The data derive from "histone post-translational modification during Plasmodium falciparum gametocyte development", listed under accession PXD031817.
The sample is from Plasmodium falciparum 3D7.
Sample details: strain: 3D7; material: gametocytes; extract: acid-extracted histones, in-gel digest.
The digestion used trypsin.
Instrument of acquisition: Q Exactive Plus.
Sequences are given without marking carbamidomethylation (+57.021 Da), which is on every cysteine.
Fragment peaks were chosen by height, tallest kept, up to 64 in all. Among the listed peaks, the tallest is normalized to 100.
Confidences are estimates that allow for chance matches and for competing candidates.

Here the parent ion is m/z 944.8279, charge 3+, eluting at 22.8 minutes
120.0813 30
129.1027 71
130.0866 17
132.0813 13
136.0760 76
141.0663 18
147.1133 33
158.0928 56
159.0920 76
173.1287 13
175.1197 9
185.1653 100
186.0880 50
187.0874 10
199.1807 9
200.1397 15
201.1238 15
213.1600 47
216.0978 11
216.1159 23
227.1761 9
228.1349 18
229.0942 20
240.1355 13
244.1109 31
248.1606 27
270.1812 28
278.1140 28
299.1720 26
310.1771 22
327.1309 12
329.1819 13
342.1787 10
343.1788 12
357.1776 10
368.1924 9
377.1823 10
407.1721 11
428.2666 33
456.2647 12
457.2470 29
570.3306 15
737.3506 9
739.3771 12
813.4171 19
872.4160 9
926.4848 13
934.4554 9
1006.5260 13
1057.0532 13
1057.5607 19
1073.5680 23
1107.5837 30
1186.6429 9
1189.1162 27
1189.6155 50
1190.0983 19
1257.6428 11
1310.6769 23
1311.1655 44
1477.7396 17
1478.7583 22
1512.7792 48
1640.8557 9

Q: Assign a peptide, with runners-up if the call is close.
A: IVGWYTTGSNIKPNDIFINEIFYK
Reliability: 99%

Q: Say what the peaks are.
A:
120.0813  imm(F)
129.1027  y1-H2O
130.0866  y1-NH3
136.0760  imm(Y)
147.1133  y1
159.0920  imm(W)
185.1653  a2
200.1397  internal-NI-CO
213.1600  b2
216.1159  internal-GW-CO
228.1349  internal-NI
244.1109  internal-GW
270.1812  b3
310.1771  y2
327.1309  internal-PND
343.1788  internal-VGW
357.1776  internal-INE
407.1721  internal-GWY
428.2666  a4
456.2647  b4
457.2470  y3
570.3306  y4
813.4171  y6
926.4848  y7
1006.5260  y17++
1057.0532  y18++
1057.5607  y18++ isotope
1073.5680  y8
1107.5837  y19++
1186.6429  y9
1189.1162  y20++
1189.6155  y20++ isotope
1310.6769  y22++
1512.7792  y12
1640.8557  y13

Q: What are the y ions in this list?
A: y1, y2, y3, y4, y6, y7, y8, y9, y12, y13, y17, y18, y19, y20 and y22.

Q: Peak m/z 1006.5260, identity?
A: The identity of the m/z 1006.5260 peak is y17++: the last 17 residues (GSNIKPNDIFINEIFYK), charge 2+.

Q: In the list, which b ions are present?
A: b2, b3 and b4.